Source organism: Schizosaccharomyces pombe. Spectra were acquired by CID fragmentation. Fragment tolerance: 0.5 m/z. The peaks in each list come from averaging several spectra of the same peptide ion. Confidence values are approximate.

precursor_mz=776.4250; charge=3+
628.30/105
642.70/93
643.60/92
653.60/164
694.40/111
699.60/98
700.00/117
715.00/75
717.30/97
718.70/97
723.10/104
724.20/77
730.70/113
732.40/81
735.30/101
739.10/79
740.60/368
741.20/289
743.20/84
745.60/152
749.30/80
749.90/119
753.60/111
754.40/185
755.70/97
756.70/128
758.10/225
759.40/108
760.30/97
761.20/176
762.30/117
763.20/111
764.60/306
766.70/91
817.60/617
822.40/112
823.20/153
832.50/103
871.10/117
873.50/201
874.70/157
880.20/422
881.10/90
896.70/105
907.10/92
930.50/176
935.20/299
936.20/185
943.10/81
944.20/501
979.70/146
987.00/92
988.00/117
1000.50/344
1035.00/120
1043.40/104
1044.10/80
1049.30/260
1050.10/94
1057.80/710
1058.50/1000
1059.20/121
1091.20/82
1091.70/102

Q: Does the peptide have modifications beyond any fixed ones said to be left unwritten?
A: No modifications to list.

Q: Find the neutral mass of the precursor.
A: Using (m/z − 1.00728) × 3, the mass is 2326.253 Da.

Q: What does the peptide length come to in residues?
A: Number of residues: 22.

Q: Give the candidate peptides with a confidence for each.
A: VLDLQDNTFTHLGSSALAIALK - secure

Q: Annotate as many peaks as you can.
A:
* 1058.50 = y20++
* 944.20 = y18++
* 880.20 = y17++
* 1000.50 = y19++
* 873.50 = y9
* 930.50 = y10
* 628.30 = y6
* 699.60 = y7 or b12++
* 907.10 = b17++
* 1091.20 = b21++
* 715.00 = y14++

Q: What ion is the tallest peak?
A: m/z 1058.50 is due to y20++, that is, the last 20 residues (DLQDNTFTHLGSSALAIALK), charge 2+.

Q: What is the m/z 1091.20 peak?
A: The signal at m/z 1091.20 is annotated b21++: the first 21 residues (VLDLQDNTFTHLGSSALAIAL), charge 2+.

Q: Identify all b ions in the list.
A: b17 and b21.